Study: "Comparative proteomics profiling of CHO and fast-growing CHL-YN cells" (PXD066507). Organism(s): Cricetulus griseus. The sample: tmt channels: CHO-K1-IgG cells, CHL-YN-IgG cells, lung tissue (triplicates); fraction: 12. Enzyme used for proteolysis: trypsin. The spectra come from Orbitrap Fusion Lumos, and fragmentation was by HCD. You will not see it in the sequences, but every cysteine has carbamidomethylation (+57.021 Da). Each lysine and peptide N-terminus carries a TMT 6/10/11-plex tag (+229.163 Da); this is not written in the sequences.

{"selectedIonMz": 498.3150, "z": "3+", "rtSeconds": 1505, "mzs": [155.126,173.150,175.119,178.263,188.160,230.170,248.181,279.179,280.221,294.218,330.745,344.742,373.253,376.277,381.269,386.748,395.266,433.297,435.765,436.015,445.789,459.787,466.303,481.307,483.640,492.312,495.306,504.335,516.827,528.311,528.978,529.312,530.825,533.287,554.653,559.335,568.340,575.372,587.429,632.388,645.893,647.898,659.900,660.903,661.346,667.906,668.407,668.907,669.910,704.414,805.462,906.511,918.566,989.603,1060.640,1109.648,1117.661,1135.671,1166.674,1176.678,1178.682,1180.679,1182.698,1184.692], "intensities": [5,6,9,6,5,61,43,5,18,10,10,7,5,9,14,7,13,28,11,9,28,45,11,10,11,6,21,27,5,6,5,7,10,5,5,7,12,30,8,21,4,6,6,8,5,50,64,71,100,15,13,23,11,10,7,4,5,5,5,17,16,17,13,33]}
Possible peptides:
  KTTEAAGK [99%]
Monoisotopic mass: 1491.9229 Da
Mass error: +0.2 ppm
Bonds covered: 7 of 7
Protein's organism: Cricetulus griseus
Peak identities: 230.170 tag ion, 294.218 b1++, 344.742 b2++, 376.277 y1, 386.748 b3-NH3++, 395.266 b3++, 433.297 y2, 459.787 b4++, 492.312 prec-H2O+++, 495.306 b5++, 504.335 y3, 530.825 b6++, 559.335 b7++, 575.372 y4, 587.429 b1, 704.414 y5, 805.462 y6, 906.511 y7, 918.566 b4, 989.603 b5, 1060.640 b6, 1117.661 b7